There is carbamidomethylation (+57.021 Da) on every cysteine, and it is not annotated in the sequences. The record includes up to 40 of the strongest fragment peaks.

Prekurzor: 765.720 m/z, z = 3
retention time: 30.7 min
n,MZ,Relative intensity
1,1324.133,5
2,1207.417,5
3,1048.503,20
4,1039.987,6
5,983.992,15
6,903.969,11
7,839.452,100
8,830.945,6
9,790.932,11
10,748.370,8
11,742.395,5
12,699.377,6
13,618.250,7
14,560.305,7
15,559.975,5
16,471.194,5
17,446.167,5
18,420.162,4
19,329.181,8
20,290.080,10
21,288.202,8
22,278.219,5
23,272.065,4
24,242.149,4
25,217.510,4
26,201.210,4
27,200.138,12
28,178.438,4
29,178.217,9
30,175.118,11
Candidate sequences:
1. AKECEPPSAGAAVTARPGQEIR (high, 90%)
Calculated monoisotopic mass: 2294.1437 Da; Share of listed intensity explained: 78%; Cleavages seen: 9 of 21; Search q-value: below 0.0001; Organism: Homo sapiens; Order taken from the database: A1-K2, S8-R16, P17-E20
Peak identities: 839.452 is y17²⁺, 1048.503 is y20²⁺, 983.992 is y19²⁺, 200.138 is b2, 790.932 is y16²⁺, 175.118 is y1, 903.969 is y18²⁺, 290.080 is int(EC), 329.181 is b3, 288.202 is y2, 618.250 is b5, 1039.987 is y20-NH3²⁺, 830.945 is y17-NH3²⁺, 699.377 is y6, 742.395 is y15²⁺, 471.194 is b4-H2O, 242.149 is int(AAV)

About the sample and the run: The biological source of the sample is Homo sapiens. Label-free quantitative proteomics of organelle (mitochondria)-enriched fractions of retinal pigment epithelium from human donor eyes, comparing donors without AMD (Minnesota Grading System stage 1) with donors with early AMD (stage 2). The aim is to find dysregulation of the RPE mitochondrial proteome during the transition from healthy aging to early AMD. Conditions of this sample: material: retinal pigment epithelium, organelle-enriched fraction; clinical group: early AMD (Minnesota Grading System stage 2). Proteins were subjected to digestion with trypsin. For these measurements the instrument was Orbitrap Fusion Lumos.